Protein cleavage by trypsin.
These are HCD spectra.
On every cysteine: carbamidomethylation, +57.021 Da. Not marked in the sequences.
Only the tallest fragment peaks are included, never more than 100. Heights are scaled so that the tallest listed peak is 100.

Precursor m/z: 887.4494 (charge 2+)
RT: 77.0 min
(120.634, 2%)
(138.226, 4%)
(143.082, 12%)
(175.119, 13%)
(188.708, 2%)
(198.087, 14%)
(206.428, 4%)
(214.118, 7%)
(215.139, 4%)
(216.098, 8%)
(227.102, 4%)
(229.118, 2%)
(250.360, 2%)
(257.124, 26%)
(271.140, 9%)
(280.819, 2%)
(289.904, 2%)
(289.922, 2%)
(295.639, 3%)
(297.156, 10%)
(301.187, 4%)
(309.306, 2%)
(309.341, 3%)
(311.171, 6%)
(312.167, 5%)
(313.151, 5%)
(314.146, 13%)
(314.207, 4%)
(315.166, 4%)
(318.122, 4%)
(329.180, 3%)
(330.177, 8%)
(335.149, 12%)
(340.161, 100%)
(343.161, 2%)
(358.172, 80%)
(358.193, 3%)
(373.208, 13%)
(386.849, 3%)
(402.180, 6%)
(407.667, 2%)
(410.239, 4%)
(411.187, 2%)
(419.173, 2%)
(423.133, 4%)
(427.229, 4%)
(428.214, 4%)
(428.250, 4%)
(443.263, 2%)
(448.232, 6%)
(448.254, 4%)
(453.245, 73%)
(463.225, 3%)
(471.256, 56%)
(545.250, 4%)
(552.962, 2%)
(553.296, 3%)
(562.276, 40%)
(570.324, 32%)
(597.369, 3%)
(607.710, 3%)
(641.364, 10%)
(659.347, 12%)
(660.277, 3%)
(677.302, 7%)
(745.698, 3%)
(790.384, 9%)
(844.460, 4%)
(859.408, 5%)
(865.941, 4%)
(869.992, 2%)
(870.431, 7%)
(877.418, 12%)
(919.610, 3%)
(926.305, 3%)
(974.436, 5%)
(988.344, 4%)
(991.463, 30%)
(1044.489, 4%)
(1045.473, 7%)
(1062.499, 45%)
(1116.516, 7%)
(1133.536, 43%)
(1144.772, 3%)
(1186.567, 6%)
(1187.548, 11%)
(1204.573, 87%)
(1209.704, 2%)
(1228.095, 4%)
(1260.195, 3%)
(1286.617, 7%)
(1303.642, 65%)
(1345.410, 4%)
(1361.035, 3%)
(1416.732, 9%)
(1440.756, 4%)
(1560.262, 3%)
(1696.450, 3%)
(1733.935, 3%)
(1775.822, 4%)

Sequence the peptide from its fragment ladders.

Since the precursor at m/z 887.4494 has charge 2+, its neutral mass is 1772.884 Da.

y ladder, starting at 19.018 for water plus a proton, read from the C-terminus:
y1 175.119: +156.101 = R
y2 335.149: +160.030 = C(+57.02)
y3 448.232: +113.083 = L/I
y4 562.276: +114.044 = N
y5 677.302: +115.026 = D
y6 790.384: +113.082 = L/I
y7 877.418: +87.034 = S
y8 991.463: +114.045 = N
y9 1062.499: +71.036 = A
y10 1133.536: +71.037 = A
y11 1204.573: +71.037 = A
y12 1303.642: +99.069 = V
y13 1416.732: +113.090 = L/I
Whole peptide (MH+) minus the last y ion: 357.16 = an unassigned stretch

b series from the N-terminal end, starting value H+ (1.007):
b 143.082: +142.075 = tentatively A + A
b 257.124: +114.042 = N
b 358.172: +101.048 = T
b 471.256: +113.084 = L/I
b 570.324: +99.068 = V
b 641.364: +71.040 = A

The steps fix <142.075>NTLVAAANSLDNLCR, where a mass stands for residues that they leave open. L is written for L/I.

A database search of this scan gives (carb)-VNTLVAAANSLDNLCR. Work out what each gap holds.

The gap of 142.075 is (carb)-V, calculated 142.074.
Peptide mass: 1772.884 Da (calculated).

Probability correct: 99%
Marked peaks: 143.08 is b1, 175.12 is y1, 198.09 is internal NT-H2O, 214.12 is internal AAA, 215.14 is internal TL, 216.10 is internal NT, 229.12 is internal LD, 257.12 is b2, 297.16 is internal NSL-H2O, 311.17 is internal NTL-H2O, 314.21 is internal TLV, 315.17 is internal NSL, 318.12 is y2-NH3, 329.18 is internal NTL, 330.18 is a3, 335.15 is y2, 340.16 is b3-H2O, 343.16 is internal LDN, 358.17 is b3, 428.25 is internal NTLV, 443.26 is a4, 448.23 is y3, 453.25 is b4-H2O, 471.26 is b4, 545.25 is y4-NH3, 553.30 is b5-NH3, 562.28 is y4, 570.32 is b5, 641.36 is b6, 660.28 is y5-NH3, 677.30 is y5, 790.38 is y6, 859.41 is y7-H2O, 877.42 is y7, 974.44 is y8-NH3, 991.46 is y8, 1044.49 is y9-H2O, 1045.47 is y9-NH3, 1062.50 is y9, 1116.52 is y10-NH3, 1133.54 is y10, 1186.57 is y11-H2O, 1187.55 is y11-NH3, 1204.57 is y11, 1286.62 is y12-NH3, 1303.64 is y12, 1416.73 is y13